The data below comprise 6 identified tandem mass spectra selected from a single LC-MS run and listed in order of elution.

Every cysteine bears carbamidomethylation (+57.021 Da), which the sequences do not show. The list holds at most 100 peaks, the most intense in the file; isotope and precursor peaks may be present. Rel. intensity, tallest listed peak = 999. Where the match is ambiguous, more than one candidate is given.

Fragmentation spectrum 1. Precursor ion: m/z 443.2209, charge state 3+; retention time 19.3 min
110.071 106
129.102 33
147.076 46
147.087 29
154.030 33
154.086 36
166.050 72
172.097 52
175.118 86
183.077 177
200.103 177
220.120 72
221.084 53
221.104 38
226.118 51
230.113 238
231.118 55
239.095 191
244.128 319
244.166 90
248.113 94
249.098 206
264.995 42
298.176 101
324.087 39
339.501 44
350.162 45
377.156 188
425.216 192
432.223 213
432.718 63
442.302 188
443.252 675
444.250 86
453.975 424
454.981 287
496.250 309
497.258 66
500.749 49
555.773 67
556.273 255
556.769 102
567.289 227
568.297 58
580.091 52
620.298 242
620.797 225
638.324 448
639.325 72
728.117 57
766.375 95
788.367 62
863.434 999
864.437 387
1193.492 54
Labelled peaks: 175.118 [y1], 425.216 [y3], 496.250 [y4], 567.289 [y5], 638.324 [y6], 766.375 [y7], 863.434 [y8], 432.223 [y8^2], 500.749 [y9^2], 200.103 [b2], 555.773 [y10-H2O^2], 556.273 [y10-NH3^2], 620.298 [y11-NH3^2], 183.077 [b2-NH3], 226.118 [int PQ], 230.113 [int AAS], 110.071 [imm(H)], 231.118 [int AAS 13C], 497.258 [y4 13C], 568.297 [y5 13C], 620.797 [y11-NH3^2 13C], 639.325 [y6 13C], 864.437 [y8 13C]
Top hit: AQQHPQAAASYR - 0.99
Precursor mass error: -1.5 ppm; Explained intensity: 55%; Residues whose order the peaks leave open: A1-Q2, S10-Y11

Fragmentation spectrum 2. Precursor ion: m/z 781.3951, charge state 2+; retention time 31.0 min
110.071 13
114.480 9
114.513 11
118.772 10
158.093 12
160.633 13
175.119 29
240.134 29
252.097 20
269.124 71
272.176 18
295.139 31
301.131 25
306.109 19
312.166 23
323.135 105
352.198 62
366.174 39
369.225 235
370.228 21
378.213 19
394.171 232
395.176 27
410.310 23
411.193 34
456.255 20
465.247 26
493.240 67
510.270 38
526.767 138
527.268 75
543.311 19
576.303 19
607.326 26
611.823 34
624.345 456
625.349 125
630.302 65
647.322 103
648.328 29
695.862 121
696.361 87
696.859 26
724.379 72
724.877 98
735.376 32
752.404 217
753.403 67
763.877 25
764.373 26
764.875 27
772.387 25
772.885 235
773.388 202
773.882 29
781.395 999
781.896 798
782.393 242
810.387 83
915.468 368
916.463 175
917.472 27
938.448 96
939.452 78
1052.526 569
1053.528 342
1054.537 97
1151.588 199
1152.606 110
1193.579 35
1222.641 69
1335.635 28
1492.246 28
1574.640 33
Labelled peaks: 175.119 [y1], 272.176 [y2], 369.225 [y3], 456.255 [y4], 624.345 [y6], 752.404 [y7], 915.468 [y8], 1052.526 [y9], 526.767 [y9^2], 1151.588 [y10], 576.303 [y10^2], 1222.641 [y11], 611.823 [y11^2], 695.862 [y13^2], 724.379 [y14^2], 269.124 [b3], 411.193 [b5], 510.270 [b6], 647.322 [b7], 810.387 [b8], 938.448 [b9], 1193.579 [b12], 158.093 [y1-NH3], 352.198 [y3-NH3], 607.326 [y6-NH3], 735.376 [y7-NH3], 252.097 [b3-NH3], 323.135 [b4-NH3], 394.171 [b5-NH3], 493.240 [b6-NH3], 630.302 [b7-NH3], 782.393 [a8], 772.387 [precursor-H2O^2], 772.885 [precursor-NH3^2], 781.395 [precursor^2], 240.134 [int PAA], 301.131 [int HY], 110.071 [imm(H)], 370.228 [y3 13C], 395.176 [b5-NH3 13C], 527.268 [y9^2 13C], 625.349 [y6 13C], 648.328 [b7 13C], 696.361 [y13^2 13C], 696.859 [y13^2 13C2], 724.877 [y14^2 13C], 753.403 [y7 13C], 773.388 [precursor-NH3^2 13C], 781.896 [precursor^2 13C], 939.452 [b9 13C], 1053.528 [y9 13C], 1054.537 [y9 13C2]
Top hit: NGPAAVHYQPASPPR - 0.99
Precursor mass error: -2.6 ppm; Explained intensity: 91%; Residues whose order the peaks leave open: P10-A11

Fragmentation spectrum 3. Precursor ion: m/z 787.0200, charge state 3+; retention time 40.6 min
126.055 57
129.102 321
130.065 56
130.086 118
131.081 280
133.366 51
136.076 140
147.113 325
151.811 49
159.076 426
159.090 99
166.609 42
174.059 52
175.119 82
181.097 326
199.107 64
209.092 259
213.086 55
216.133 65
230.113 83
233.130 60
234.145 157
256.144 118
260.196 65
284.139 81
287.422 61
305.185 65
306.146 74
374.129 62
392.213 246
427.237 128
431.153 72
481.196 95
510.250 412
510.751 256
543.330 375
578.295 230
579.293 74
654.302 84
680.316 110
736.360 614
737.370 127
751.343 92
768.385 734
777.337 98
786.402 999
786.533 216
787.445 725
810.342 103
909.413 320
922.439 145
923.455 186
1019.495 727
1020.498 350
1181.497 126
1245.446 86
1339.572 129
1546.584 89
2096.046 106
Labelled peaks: 147.113 [y1], 234.145 [y2], 305.185 [y3], 392.213 [y4], 578.295 [y5], 736.360 [y7], 922.439 [y8], 1019.495 [y9], 510.250 [y9^2], 159.076 [b2], 230.113 [b3], 810.342 [b8], 909.413 [b9], 1339.572 [b14], 129.102 [y1-H2O], 130.086 [y1-NH3], 216.133 [y2-H2O], 131.081 [a2], 213.086 [int DP], 256.144 [int PW-CO], 284.139 [int PW], 374.129 [int SGND], 159.090 [imm(W)], 510.751 [y9^2 13C], 579.293 [y5 13C], 1020.498 [y9 13C]
Top hit: SAASNNHQVGSGNDPWSAWSASK with an M+1 precursor - 0.90
Explained intensity: 50%; Residues whose order the peaks leave open: S1-A2, S4-Q8, G10-D14, S17-A18

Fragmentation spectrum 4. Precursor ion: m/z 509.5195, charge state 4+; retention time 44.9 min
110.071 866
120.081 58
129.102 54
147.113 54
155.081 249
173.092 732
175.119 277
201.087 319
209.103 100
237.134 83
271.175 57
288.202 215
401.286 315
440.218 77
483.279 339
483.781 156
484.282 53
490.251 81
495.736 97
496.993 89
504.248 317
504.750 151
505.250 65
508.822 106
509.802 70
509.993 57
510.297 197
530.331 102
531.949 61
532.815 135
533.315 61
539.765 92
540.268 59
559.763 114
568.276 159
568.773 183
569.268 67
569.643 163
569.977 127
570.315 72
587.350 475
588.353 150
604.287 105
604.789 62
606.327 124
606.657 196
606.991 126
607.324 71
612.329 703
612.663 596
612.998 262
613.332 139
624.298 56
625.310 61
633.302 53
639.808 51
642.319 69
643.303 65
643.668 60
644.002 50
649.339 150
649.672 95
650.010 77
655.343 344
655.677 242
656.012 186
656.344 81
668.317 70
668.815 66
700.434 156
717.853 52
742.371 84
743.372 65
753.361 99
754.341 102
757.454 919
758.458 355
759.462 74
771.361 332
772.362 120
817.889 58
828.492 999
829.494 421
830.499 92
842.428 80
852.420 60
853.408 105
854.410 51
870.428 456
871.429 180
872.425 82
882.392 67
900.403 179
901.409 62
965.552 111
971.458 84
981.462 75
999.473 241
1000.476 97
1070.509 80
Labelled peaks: 175.119 [y1], 288.202 [y2], 401.286 [y3], 530.331 [y4], 587.350 [y5], 700.434 [y6], 757.454 [y7], 828.492 [y8], 965.552 [y9], 483.279 [y9^2], 532.815 [y10^2], 531.949 [y14^3], 569.643 [y15^3], 612.329 [y16^3], 655.343 [y17^3], 201.087 [b2], 1070.509 [b9], 604.287 [b10^2], 639.808 [b11^2], 668.317 [b12^2], 817.889 [b15^2], 271.175 [y2-NH3], 173.092 [a2], 209.103 [int HA], 237.134 [int VH], 110.071 [imm(H)], 483.781 [y9^2 13C], 484.282 [y9^2 13C2], 533.315 [y10^2 13C], 569.977 [y15^3 13C], 570.315 [y15^3 13C2], 588.353 [y5 13C], 604.789 [b10^2 13C], 612.663 [y16^3 13C], 612.998 [y16^3 13C2], 613.332 [y16^3 13C3], 655.677 [y17^3 13C], 656.012 [y17^3 13C2], 656.344 [y17^3 13C3], 668.815 [b12^2 13C], 758.458 [y7 13C], 759.462 [y7 13C2], 829.494 [y8 13C], 830.499 [y8 13C2]
Top hit: AEQLRDEEVHAGLGELLR - 0.99
Precursor mass error: -0.3 ppm; Explained intensity: 64%; Residues whose order the peaks leave open: R5-E8

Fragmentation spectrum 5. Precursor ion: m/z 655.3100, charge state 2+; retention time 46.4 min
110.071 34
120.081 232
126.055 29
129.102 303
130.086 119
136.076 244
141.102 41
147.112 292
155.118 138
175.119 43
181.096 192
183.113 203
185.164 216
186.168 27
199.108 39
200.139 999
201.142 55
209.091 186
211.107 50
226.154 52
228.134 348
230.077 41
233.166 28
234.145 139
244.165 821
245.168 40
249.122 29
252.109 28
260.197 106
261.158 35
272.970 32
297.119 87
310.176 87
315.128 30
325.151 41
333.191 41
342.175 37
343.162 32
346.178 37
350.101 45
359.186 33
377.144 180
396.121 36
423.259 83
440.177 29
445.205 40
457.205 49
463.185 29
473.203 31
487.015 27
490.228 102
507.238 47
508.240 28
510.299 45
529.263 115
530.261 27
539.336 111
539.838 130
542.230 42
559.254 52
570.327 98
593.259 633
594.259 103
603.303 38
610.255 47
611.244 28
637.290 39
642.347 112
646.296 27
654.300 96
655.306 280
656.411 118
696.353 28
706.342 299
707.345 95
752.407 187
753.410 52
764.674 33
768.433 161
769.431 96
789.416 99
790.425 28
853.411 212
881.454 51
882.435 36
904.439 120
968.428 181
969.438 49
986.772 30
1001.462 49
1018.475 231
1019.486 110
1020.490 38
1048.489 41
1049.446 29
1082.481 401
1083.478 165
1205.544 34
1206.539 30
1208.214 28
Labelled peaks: 147.112 [y1], 244.165 [y2], 593.259 [y5], 706.342 [y6], 853.411 [y7], 968.428 [y8], 1082.481 [y9], 228.134 [b2], 342.175 [b3], 457.205 [b4], 129.102 [y1-H2O], 130.086 [y1-NH3], 226.154 [y2-H2O], 529.263 [y5-CH4SO], 642.347 [y6-CH4SO], 789.416 [y7-CH4SO], 904.439 [y8-CH4SO], 211.107 [b2-NH3], 325.151 [b3-NH3], 440.177 [b4-NH3], 200.139 [a2], 646.296 [precursor-H2O^2], 655.306 [precursor^2], 230.077 [int ND], 233.166 [int FI-CO], 261.158 [int FI], 343.162 [int LND], 350.101 [int SM(+15.99)D], 377.144 [int NDF], 463.185 [int ISM(+15.99)D], 490.228 [int LNDF], 120.081 [imm(F)], 201.142 [a2 13C], 245.168 [y2 13C], 530.261 [y5-CH4SO 13C], 594.259 [y5 13C], 707.345 [y6 13C], 790.425 [y7-CH4SO 13C], 969.438 [y8 13C], 1083.478 [y9 13C]
Top hit: NLNDFISM(+15.99)DPK - 0.99
Precursor mass error: +2.6 ppm; Explained intensity: 61%; Residues whose order the peaks leave open: N1-L2, S7-D9

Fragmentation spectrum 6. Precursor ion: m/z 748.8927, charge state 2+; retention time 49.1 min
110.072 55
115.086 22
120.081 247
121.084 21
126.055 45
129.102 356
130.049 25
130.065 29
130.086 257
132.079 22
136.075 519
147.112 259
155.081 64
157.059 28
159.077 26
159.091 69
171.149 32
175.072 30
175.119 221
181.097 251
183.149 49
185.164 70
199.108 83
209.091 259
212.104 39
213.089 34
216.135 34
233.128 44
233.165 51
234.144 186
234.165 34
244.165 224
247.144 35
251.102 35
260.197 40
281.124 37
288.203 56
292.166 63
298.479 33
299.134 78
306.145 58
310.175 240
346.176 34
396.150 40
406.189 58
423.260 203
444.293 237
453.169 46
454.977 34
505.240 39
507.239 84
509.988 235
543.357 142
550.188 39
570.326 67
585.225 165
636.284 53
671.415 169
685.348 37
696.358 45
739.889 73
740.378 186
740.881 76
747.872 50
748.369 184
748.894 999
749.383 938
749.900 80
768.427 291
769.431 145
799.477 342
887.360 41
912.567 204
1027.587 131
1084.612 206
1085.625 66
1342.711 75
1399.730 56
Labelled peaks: 175.119 [y1], 288.203 [y2], 444.293 [y4], 543.357 [y5], 671.415 [y6], 799.477 [y7], 912.567 [y8], 1027.587 [y9], 1084.612 [y10], 1342.711 [y13], 1399.730 [y14], 155.081 [b2], 212.104 [b3], 299.134 [b4], 585.225 [b7], 281.124 [b4-H2O], 396.150 [b5-NH3], 453.169 [b6-NH3], 739.889 [precursor-H2O^2], 740.378 [precursor-NH3^2], 748.894 [precursor^2], 740.881 [precursor-NH3^2 13C]
Top hit: PGGSNGDIQQVGVIR - 0.99
Precursor mass error: -2.3 ppm; Explained intensity: 36%; Residues whose order the peaks leave open: G12-V13

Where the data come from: The sample material stems from Homo sapiens. Precursors were fragmented using HCD.